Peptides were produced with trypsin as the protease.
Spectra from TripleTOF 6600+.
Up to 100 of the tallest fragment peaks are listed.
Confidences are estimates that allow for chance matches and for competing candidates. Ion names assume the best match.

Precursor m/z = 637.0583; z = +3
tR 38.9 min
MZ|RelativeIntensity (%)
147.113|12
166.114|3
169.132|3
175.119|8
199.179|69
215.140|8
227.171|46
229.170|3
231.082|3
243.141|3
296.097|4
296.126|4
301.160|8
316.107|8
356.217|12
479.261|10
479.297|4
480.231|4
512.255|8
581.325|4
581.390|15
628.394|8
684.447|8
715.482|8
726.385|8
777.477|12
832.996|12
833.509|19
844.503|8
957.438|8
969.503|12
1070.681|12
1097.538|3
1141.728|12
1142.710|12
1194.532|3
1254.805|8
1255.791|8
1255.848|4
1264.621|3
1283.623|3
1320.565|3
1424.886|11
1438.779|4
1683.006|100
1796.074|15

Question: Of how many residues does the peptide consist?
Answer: Its length is 17 residues.

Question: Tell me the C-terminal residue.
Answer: K, that is, lysine.

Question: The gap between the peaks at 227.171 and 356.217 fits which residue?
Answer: The gap equals 129.046 and corresponds to glutamate (E), which has a residue mass of 129.043.

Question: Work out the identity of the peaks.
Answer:
ion	m/z
y1	147.113
a2	199.179
b2	227.171
b3	356.217
y8²⁺	479.297
y12²⁺	684.447
y6	715.482
y14²⁺	777.477
y15-H2O²⁺	832.996
y7	844.503
y9	1070.681
y10	1141.728
y11	1254.805
y13	1424.886
y15	1683.006
y16	1796.074

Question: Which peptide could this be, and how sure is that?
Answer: LIEEGLLALLEEKVIVK (prob. 99%)

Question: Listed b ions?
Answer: b2 and b3.

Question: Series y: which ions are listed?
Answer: y1, y6, y7, y8, y9, y10, y11, y12, y13, y14, y15 and y16.

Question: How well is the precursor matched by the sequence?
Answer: The expected m/z is 637.0588, making the error -0.9 ppm.